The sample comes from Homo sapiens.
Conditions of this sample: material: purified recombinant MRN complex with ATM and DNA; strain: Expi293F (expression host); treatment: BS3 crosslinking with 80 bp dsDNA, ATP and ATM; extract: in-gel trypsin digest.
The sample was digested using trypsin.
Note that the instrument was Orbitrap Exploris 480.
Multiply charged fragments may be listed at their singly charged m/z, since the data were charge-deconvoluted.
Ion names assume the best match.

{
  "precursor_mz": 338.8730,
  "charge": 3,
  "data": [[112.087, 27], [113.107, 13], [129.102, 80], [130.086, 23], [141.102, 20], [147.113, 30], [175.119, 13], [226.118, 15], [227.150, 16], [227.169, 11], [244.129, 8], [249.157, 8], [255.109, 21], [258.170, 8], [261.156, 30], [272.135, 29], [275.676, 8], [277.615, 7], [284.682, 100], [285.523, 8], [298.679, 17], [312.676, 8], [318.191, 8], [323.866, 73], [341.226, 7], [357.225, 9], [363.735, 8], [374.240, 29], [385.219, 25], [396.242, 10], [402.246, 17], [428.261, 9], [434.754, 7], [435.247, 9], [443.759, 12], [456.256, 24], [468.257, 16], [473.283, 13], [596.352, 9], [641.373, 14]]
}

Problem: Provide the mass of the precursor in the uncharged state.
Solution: First m/z − 1.00728, then × 3: 1013.597 Da.

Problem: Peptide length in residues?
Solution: 8 residues.

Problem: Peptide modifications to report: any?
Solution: Yes, specifically carbamidomethylation on K5.

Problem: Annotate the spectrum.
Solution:
147.113 y1
261.156 y2
374.240 y3
272.135 b2
385.219 b3
456.256 b4
641.373 b5
434.754 b7²⁺
129.102 y1-H2O
130.086 y1-NH3
244.129 y2-NH3
255.109 b2-NH3
312.676 b5-NH3²⁺
357.225 a3
428.261 a4
112.087 Imm-R-NH3

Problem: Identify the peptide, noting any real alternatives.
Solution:
1. DRLAK[+57.0215]LNK | 90%

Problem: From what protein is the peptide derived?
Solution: DNA repair protein RAD50 (RAD50, Q92878), residues 592 to 599.

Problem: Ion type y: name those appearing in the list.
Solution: y1, y2 and y3.

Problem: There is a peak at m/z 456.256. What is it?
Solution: m/z 456.256 corresponds to b4, i.e. the first 4 residues (DRLA), charge 1+.